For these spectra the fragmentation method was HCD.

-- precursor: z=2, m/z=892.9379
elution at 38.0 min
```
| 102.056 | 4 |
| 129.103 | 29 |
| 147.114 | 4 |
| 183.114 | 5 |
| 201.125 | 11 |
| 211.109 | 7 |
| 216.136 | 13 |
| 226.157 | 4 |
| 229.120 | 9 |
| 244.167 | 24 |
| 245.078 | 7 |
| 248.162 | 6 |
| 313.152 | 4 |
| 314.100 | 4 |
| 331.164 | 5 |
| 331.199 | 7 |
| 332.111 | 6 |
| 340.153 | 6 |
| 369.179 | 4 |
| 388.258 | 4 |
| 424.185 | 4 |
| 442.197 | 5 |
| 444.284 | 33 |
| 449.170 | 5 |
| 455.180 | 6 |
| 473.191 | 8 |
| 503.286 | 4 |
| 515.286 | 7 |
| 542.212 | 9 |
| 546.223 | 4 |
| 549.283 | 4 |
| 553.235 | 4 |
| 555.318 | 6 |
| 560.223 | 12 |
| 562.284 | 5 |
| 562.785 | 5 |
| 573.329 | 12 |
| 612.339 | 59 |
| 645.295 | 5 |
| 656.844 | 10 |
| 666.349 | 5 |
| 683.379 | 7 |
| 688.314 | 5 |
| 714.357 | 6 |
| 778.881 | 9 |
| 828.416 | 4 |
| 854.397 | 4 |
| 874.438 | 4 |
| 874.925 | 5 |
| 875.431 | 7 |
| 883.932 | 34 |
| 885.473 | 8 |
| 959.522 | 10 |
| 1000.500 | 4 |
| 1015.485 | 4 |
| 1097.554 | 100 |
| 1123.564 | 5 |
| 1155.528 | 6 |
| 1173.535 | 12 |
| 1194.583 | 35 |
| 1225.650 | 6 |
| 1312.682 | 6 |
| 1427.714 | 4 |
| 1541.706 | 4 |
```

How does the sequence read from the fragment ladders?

With m/z 892.9379 and charge 2+, the precursor has a neutral mass of 1783.861 Da.

y-ion ladder, read starting at the C-terminus, from H2O plus a proton (19.018):
y1 147.114: +128.096 = K
y2 244.167: +97.053 = P
y3 331.199: +87.032 = S
y5 515.286: +184.087 = perhaps P + S (order unknown)
y6 612.339: +97.053 = P
y7 683.379: +71.040 = A
y9 885.473: +202.094 = perhaps A + M, or T + T (order unknown)
y10 1000.500: +115.027 = D
y11 1097.554: +97.054 = P
y12 1225.650: +128.096 = K
y13 1312.682: +87.032 = S
y14 1427.714: +115.032 = D
Remainder from the last y ion to MH+: 357.15 = an unassigned stretch

With a proton (1.007) as the starting point, the b ladder from the N-terminus reads:
b2 229.120: +228.113 = perhaps D + L/I, or E + V, or M + P (order unknown)
b4 473.191: +244.071 = perhaps D + E, or M(+15.99) + P (order unknown)
b5 560.223: +87.032 = S
b6 688.314: +128.091 = K
b 1173.535: +485.221 = an unassigned stretch
b 1541.706: +368.171 = an unassigned stretch
Interval from the last b ion to the full peptide (MH+ less H2O): 225.15 = perhaps K + P (order unknown)

From b 229.120, y 1427.714 and the neutral mass: 129.04 = E

Putting the steps together: <228.113>EDSKPD<202.094>AP<184.087>SPK. This is not a full sequence.

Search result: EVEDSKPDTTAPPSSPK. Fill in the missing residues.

Gap 228.113 -> EV (228.111)
Gap 202.094 -> TT (202.095)
Gap 184.087 -> PS (184.085)
Its calculated mass is 1783.848 Da, and the precursor gives 1783.861.

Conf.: 99%
Peak labels:
102.056  a1
129.103  y1-H2O
147.114  y1
201.125  a2
211.109  b2-H2O
216.136  int(SK)
226.157  y2-H2O
229.120  b2
244.167  y2
245.078  int(ED)
313.152  int(DSK-H2O)
314.100  int(EDS-H2O)
331.164  int(DSK)
331.199  y3
332.111  int(EDS)
340.153  b3-H2O
369.179  int(PPSS)
455.180  b4-H2O
473.191  b4
515.286  y5
542.212  b5-H2O
549.283  y11 2+
560.223  b5
612.339  y6
656.844  y13 2+
666.349  y7-NH3
683.379  y7
688.314  b6
714.357  y14 2+
778.881  y15 2+
828.416  y16 2+
883.932  precursor-H2O 2+
885.473  y9
1000.500  y10
1097.554  y11
1155.528  b11-H2O
1173.535  b11
1225.650  y12
1312.682  y13
1427.714  y14
1541.706  b15